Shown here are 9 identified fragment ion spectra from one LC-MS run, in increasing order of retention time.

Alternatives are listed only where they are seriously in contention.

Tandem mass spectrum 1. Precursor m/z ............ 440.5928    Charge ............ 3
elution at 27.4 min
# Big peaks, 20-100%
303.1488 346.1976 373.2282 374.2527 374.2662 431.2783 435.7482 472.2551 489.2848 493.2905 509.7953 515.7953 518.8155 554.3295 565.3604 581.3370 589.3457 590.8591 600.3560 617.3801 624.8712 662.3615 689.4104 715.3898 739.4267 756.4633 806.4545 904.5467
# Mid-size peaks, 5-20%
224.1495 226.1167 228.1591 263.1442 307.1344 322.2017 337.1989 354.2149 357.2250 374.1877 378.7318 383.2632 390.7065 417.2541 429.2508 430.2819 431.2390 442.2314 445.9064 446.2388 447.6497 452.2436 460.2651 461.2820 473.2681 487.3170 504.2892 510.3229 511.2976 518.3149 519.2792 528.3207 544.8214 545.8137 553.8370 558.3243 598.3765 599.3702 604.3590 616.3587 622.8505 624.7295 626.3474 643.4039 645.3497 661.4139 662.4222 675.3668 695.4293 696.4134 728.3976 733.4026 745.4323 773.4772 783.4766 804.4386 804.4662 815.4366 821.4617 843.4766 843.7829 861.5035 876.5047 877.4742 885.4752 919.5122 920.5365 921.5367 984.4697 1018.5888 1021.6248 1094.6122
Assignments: {"374.2527": "y3 +KAR", "489.2848": "y4 +D", "617.3801": "y5 +K", "773.4772": "y6 +R", "518.3149": "y8++ +VY", "553.8370": "y9++ +A", "589.3457": "y10++ +A", "624.8712": "y11++ +A", "357.2250": "y3-NH3", "472.2551": "y4-NH3", "599.3702": "y5-H2O", "600.3560": "y5-NH3", "756.4633": "y6-NH3", "378.7318": "y6-NH3++", "919.5122": "y7-NH3", "460.2651": "y7-NH3++", "1018.5888": "y8-NH3", "509.7953": "y8-NH3++", "544.8214": "y9-H2O++", "616.3587": "y11-NH3++"}
Assignment: AAAAVYRKDKAR - 0.99
Modified residues: none
Elemental formula: C57H98N20O16
Matched intensity: 30%

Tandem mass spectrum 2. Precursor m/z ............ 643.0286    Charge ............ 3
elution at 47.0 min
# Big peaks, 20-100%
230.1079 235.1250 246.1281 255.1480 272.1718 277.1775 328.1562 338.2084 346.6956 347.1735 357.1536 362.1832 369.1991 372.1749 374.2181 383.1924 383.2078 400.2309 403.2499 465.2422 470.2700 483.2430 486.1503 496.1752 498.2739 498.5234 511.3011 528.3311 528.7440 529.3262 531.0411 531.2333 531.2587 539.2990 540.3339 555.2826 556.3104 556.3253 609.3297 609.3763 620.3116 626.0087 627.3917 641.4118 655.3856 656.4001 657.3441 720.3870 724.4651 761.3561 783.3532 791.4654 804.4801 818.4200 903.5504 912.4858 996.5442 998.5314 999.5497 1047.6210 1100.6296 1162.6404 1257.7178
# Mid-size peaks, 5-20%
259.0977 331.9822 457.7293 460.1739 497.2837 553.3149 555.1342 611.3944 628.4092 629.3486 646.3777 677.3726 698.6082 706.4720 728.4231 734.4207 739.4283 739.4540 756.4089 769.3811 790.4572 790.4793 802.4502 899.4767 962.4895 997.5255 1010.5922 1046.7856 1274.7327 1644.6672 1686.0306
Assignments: {"272.1718": "y2 +PR", "498.2739": "y4 +PE", "739.4540": "y6 +IK", "899.4767": "y7 +C[Carbamidomethyl]", "996.5442": "y8 +P", "400.2309": "b3 +KRD", "556.3253": "b5 +GV", "655.3856": "b6 +V", "255.1480": "y2-NH3", "609.3297": "y5-NH3", "677.3726": "y11-H2O++", "383.2078": "b3-NH3", "539.2990": "b5-NH3", "1010.5922": "b9-H2O", "528.3311": "a5"}
Assignment: KRDGVVYLPC[Carbamidomethyl]IKPEPR - 0.99
Modified residues: carbamidomethylation on C10
Elemental formula: C86H143N25O23S
Matched intensity: 21%

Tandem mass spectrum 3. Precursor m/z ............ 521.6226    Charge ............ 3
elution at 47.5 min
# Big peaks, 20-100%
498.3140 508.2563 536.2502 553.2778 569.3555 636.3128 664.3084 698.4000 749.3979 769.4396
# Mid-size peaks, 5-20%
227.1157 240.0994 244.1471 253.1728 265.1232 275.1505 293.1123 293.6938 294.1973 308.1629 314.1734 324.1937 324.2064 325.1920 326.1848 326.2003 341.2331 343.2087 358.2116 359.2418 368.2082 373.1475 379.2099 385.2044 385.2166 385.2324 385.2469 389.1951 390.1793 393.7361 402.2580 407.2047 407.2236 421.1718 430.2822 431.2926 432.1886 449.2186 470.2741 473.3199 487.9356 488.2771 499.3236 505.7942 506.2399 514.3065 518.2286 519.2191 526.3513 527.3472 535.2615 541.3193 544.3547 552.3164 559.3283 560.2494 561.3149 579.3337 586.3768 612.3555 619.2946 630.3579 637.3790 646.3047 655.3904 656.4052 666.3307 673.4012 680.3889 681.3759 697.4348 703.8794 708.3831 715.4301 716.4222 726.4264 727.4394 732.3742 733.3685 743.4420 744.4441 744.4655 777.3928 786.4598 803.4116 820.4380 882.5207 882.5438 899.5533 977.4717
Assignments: {"402.2580": "y3 +RAR", "586.3768": "y5 +AI", "293.6938": "y5++", "715.4301": "y6 +E", "358.2116": "y6++", "786.4598": "y7 +A", "393.7361": "y7++", "899.5533": "y8 +L", "514.3065": "y9++ +Q", "407.2047": "b3 +SRY", "536.2502": "b4 +E", "664.3084": "b5 +Q", "777.3928": "b6 +L", "389.1951": "b6++", "977.4717": "b8 +AE", "385.2324": "y3-NH3", "498.3140": "y4-NH3", "569.3555": "y5-NH3", "698.4000": "y6-NH3", "769.4396": "y7-NH3", "385.2166": "y7-NH3++", "882.5207": "y8-NH3", "505.7942": "y9-NH3++", "227.1157": "b2-NH3", "390.1793": "b3-NH3", "519.2191": "b4-NH3", "646.3047": "b5-H2O", "379.2099": "a3", "508.2563": "a4", "636.3128": "a5", "749.3979": "a6", "293.1123": "YE internal", "314.1734": "LAE internal", "341.2331": "AIR internal", "421.1718": "YEQ internal", "449.2186": "RYE internal", "470.2741": "EAIR internal"}
Assignment: SRYEQLAEAIRAR - 0.99
Modified residues: none
Elemental formula: C66H111N23O21
Matched intensity: 55%

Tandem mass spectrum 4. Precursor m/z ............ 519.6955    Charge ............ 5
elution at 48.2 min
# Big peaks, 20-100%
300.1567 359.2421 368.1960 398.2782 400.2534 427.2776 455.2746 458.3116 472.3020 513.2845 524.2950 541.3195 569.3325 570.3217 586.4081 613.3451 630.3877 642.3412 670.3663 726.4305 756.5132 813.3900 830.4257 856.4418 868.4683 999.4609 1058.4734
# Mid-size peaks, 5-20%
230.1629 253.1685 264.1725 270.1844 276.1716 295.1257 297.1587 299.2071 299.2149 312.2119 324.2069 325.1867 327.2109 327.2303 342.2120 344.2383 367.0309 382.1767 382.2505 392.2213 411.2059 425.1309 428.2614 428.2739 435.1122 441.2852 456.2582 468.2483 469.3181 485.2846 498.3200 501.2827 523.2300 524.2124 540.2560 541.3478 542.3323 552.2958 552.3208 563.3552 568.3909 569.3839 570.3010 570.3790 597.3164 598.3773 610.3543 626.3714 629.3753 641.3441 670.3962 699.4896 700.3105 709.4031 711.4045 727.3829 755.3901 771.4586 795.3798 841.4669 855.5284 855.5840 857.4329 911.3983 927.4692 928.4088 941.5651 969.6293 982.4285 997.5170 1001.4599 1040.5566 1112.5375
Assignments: {"359.2421": "y3 +ALR", "458.3116": "y4 +V", "586.4081": "y5 +K", "699.4896": "y6 +I", "756.5132": "y7 +G", "855.5840": "y8 +V", "969.6293": "y9 +N", "342.2120": "y3-NH3", "441.2852": "y4-NH3", "569.3839": "y5-NH3"}
Assignment: VASKLADLRGQNEDQNVGIKVALR - 0.90
Modified residues: none
Elemental formula: C110H192N36O36
Matched intensity: 18%

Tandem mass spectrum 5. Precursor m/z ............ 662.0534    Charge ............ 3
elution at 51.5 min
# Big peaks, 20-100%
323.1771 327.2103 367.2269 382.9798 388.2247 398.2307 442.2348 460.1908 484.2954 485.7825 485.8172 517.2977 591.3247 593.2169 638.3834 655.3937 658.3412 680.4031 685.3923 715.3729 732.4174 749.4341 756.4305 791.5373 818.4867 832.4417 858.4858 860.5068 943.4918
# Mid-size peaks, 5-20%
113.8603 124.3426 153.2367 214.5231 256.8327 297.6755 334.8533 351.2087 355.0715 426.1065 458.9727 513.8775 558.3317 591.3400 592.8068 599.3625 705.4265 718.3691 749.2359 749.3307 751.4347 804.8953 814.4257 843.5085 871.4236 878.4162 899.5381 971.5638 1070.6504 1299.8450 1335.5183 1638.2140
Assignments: {"558.3317": "y6", "655.3937": "y7 +P", "756.4305": "y8 +T", "485.7825": "y10++ +LT", "732.4174": "b6", "860.5068": "b7 +K", "442.2348": "y5-NH3", "715.3729": "b6-NH3"}
Assignment: EYRVAIKGPLTTPVGGGIR - 0.90
Modified residues: none
Elemental formula: C89H150N26O25
Matched intensity: 24%

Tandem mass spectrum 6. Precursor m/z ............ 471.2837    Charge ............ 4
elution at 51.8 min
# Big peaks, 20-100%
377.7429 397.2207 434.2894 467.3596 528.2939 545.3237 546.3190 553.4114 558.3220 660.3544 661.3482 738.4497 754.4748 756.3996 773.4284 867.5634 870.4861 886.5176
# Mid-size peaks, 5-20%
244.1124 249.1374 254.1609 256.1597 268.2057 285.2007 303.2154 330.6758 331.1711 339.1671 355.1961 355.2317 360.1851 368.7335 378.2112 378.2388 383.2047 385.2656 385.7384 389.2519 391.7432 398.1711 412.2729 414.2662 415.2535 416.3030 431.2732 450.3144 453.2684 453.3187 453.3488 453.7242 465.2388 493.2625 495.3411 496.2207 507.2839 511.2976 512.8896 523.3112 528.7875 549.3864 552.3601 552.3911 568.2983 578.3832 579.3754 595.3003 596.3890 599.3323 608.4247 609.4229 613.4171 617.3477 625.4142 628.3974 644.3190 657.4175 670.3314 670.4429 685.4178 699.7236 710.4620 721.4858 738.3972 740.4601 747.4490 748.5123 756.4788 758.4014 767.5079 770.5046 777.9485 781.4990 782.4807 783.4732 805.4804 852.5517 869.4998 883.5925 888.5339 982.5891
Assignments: {"303.2154": "y2 +KR", "431.2732": "y3 +Q", "545.3237": "y4 +N", "660.3544": "y5 +D", "330.6758": "y5++", "773.4284": "y6 +L", "886.5176": "y7 +L", "596.3890": "b5", "528.2939": "y4-NH3", "756.3996": "y6-NH3", "378.2112": "y6-H2O++", "578.3832": "b5-H2O", "495.3411": "LPKR internal"}
Assignment: TLPKRITWLLDNQKR - 0.99
Modified residues: none
Elemental formula: C85H144N26O22
Matched intensity: 22%

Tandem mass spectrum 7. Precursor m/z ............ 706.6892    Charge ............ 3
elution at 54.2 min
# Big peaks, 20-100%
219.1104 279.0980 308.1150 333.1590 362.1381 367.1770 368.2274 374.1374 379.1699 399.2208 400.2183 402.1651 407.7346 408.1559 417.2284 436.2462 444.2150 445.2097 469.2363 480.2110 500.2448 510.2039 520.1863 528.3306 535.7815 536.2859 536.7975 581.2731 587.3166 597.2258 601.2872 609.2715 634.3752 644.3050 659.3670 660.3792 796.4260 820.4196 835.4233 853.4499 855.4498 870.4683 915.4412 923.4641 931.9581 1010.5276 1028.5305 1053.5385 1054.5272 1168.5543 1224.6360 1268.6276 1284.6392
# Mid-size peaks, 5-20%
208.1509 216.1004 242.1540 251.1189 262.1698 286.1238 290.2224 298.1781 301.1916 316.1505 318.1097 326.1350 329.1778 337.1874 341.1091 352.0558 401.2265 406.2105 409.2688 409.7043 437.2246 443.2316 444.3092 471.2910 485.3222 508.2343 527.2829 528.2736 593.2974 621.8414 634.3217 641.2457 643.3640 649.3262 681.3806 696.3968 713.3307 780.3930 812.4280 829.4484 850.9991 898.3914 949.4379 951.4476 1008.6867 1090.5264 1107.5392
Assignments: {"444.3092": "y3 +RLR", "870.4683": "y7", "535.7815": "y9++ +AE", "593.2974": "y10++ +D", "1284.6392": "y11 +V", "528.3306": "y4-NH3", "659.3670": "y5-NH3", "796.4260": "y6-NH3", "853.4499": "y7-NH3", "1053.5385": "y9-NH3", "1168.5543": "y10-NH3", "634.3217": "y11-NH3++", "318.1097": "b3-H2O", "915.4412": "b10-H2O", "216.1004": "SAG internal", "536.2859": "y9++ iso1"}
Assignment: GYDSAGLAVVDAEGHMTRLR - 0.90
Modified residues: none
Elemental formula: C89H144N28O30S
Matched intensity: 25%

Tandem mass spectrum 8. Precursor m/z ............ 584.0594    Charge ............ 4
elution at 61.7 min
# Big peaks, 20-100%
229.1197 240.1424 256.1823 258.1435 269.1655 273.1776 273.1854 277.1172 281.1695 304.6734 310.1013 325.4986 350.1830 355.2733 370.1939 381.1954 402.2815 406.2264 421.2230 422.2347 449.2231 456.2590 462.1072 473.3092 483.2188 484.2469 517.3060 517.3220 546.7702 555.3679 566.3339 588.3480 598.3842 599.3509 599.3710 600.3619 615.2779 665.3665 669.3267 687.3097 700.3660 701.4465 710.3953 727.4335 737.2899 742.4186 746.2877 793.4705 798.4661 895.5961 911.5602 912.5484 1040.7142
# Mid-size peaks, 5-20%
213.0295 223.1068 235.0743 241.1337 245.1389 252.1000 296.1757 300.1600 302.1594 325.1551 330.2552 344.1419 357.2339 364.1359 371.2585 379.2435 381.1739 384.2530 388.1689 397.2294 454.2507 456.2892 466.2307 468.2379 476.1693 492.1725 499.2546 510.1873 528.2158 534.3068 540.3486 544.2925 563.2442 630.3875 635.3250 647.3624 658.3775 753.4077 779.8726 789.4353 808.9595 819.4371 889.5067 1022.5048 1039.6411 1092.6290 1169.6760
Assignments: {"599.3710": "y5", "727.4335": "y6 +Q", "798.4661": "y7 +A", "911.5602": "y8 +L", "456.2892": "y8++", "1039.6411": "y9 +K", "658.3775": "y11++ +FE", "808.9595": "y14++ +PGF", "245.1389": "b2 +ML", "710.3953": "y6-NH3", "1022.5048": "b18-H2O++"}
Assignment: MLVEEDPGFFEKLAQAQKPR - 0.90
Modified residues: none
Elemental formula: C105H165N27O31S
Matched intensity: 14%

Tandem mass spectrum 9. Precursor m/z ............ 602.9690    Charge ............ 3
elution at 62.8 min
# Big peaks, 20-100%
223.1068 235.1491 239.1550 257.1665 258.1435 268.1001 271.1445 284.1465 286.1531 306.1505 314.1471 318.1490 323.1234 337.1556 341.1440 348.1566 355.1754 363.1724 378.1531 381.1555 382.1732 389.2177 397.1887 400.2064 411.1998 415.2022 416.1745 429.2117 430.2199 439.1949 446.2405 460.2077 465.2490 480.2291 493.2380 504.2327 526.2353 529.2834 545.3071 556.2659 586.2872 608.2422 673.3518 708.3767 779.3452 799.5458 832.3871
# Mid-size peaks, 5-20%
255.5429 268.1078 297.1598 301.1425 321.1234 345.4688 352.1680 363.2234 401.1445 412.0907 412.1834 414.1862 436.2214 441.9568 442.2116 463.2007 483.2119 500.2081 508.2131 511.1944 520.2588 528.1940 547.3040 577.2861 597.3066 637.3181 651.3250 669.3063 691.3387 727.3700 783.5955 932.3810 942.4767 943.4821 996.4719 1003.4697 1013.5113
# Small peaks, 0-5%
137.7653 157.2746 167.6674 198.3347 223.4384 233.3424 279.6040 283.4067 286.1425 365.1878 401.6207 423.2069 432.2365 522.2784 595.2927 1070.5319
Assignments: {"389.2177": "y3 +NQK", "446.2405": "y4 +G", "545.3071": "y5 +V", "708.3767": "y6 +Y", "942.4767": "y8 +FS", "1013.5113": "y9 +A", "1070.5319": "y10 +G", "258.1435": "y2-NH3", "429.2117": "y4-NH3", "691.3387": "y6-NH3", "996.4719": "y9-NH3", "436.2214": "b5-H2O", "943.4821": "y8 iso1"}
Assignment: AVADPWPGAFSYVGNQK - 0.90
Modified residues: none
Elemental formula: C84H119N21O24
Matched intensity: 18%

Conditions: Peptides were produced with trypsin as the protease.